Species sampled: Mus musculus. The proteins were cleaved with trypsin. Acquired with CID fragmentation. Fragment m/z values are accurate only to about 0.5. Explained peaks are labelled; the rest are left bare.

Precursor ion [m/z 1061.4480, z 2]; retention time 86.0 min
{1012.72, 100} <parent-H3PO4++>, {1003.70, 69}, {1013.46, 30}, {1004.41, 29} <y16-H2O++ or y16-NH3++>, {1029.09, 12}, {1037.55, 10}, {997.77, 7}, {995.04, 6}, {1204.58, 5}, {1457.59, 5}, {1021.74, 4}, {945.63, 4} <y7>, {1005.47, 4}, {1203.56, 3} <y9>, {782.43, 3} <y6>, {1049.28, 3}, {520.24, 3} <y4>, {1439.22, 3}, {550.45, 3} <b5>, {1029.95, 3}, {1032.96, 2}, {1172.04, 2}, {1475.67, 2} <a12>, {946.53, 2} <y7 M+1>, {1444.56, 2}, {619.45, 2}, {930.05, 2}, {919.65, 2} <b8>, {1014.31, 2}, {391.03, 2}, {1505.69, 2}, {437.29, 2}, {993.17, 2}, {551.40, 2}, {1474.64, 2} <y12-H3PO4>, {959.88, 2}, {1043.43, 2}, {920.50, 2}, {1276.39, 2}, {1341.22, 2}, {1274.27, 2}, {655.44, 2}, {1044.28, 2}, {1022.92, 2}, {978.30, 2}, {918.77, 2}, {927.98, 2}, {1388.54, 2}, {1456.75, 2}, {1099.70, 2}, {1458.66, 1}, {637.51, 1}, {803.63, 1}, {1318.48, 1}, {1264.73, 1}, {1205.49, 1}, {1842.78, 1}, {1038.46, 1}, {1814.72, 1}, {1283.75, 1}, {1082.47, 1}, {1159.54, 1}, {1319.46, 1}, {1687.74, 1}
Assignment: PPIELSS[Phospho]DEEYYVEESR
How sure: 65%
Competing matches: PPIELS[Phospho]SDEEYYVEESR - 30%
Taxon: Mus musculus